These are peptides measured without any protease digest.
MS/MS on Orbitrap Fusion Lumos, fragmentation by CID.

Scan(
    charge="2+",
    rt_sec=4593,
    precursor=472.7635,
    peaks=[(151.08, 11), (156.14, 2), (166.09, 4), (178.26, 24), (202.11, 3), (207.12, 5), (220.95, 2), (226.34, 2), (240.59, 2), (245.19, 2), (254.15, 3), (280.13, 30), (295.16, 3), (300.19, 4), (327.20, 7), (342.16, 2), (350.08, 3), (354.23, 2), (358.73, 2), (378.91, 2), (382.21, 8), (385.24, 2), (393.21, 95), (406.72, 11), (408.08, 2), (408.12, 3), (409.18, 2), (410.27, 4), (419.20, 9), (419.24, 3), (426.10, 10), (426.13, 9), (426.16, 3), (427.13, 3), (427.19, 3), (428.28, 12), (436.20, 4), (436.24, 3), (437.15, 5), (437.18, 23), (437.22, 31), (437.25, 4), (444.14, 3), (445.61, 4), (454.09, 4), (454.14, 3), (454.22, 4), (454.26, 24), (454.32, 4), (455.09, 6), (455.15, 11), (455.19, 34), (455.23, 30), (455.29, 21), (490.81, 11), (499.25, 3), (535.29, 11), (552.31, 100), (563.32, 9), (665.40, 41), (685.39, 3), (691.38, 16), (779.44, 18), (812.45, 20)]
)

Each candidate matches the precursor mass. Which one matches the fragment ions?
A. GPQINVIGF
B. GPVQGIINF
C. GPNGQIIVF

B (GPVQGIINF). Matching the b and y ions to the spectrum gives 2 for A, 10 for B and 2 for C.

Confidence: 99%
What each peak is: 552.31 [b6], 393.21 [y3], 665.40 [b7], 280.13 [y2], 779.44 [b8], 691.38 [y6], 535.29 [b6-NH3], 563.32 [y5], 382.21 [b4], 166.09 [y1], 254.15 [b3]